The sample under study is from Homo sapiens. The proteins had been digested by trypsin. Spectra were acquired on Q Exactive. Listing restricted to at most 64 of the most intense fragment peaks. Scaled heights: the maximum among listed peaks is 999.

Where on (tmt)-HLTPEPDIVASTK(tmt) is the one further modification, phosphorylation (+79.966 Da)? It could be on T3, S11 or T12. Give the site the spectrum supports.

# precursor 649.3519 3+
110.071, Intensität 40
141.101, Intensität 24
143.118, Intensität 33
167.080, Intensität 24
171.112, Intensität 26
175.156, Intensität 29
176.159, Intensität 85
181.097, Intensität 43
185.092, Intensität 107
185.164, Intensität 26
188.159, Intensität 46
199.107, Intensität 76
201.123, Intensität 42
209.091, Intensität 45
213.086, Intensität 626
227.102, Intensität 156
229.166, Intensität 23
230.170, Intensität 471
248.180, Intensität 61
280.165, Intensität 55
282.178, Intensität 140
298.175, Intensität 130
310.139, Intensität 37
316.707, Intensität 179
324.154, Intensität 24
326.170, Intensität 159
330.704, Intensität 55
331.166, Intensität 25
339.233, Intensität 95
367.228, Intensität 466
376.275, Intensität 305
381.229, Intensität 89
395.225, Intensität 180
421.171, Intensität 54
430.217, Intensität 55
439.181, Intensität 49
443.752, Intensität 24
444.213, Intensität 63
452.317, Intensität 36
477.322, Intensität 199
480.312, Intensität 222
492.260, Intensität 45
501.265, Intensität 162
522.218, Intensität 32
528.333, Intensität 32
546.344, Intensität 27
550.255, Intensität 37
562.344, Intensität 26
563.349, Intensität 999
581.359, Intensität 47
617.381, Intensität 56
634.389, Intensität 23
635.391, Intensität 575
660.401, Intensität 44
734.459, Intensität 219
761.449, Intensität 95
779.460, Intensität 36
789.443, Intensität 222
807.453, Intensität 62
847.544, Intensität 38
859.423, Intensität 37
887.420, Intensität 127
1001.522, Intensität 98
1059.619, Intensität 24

The modification sits at T3, so the peptide is (tmt)-HLT(ph)PEPDIVASTK(tmt). T3, not S11, is consistent with y4 at 635.391, y5 at 734.459 and b5 at 887.420. There is a fit between y2 at 477.322, y4 at 635.391 and y5 at 734.459 and T3, and none between y2 at 477.322, y4 at 635.391 and y5 at 734.459 and T12.

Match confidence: 0.99
Identified fragments:
y1 376.275
y2 477.322
y4 635.391
y5 734.459
y6 847.544
y8 1059.619
b1 367.228
b2 480.312
b3++ 331.166
b5 887.420
b5++ 444.213
b7++ 550.255
y3-H2O 546.344
y4-H2O 617.381
b3-H3PO4 563.349
b3-H3PO4++ 282.178
b4-H3PO4 660.401
b4-H3PO4++ 330.704
b5-H3PO4 789.443
b5-H3PO4++ 395.225
b6-H3PO4++ 443.752
b7-H3PO4 1001.522
b7-H3PO4++ 501.265
a1 339.233
a2 452.317
a5 859.423
internal VA-CO 143.118
internal VA 171.112
internal PD-CO 185.092
internal PE-CO 199.107
internal PE-H2O 209.091
internal PD 213.086
internal PE 227.102
internal PEP 324.154
internal PDI 326.170
internal PEPD 439.181
Imm-H 110.071
intact tag 230.170